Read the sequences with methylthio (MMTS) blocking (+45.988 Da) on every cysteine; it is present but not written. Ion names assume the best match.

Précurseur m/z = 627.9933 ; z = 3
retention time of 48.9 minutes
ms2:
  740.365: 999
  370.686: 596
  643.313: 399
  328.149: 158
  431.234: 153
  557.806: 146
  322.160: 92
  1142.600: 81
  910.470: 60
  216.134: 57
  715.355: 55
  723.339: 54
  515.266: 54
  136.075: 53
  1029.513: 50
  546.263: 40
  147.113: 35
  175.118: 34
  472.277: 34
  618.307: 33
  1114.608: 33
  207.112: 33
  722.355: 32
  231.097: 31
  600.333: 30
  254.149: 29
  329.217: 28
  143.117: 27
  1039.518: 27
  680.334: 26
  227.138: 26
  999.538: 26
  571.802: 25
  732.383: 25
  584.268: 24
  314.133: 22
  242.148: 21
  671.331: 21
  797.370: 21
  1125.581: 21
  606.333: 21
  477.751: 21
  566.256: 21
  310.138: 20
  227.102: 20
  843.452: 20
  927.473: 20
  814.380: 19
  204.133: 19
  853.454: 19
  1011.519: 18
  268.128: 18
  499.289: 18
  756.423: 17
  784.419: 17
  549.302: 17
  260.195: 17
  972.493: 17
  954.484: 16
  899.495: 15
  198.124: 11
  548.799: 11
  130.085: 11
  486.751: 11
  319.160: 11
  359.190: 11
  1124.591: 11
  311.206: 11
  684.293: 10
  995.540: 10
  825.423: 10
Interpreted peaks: no assignments
Putative peptide: unassigned

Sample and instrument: Source species: Saccharomyces cerevisiae. The sample: material: whole cell lysate, affinity pulldown eluate; medium: YPD; time: mid-exponential phase. Peptides were produced with trypsin as the protease. The mass spectrometer was Q Exactive.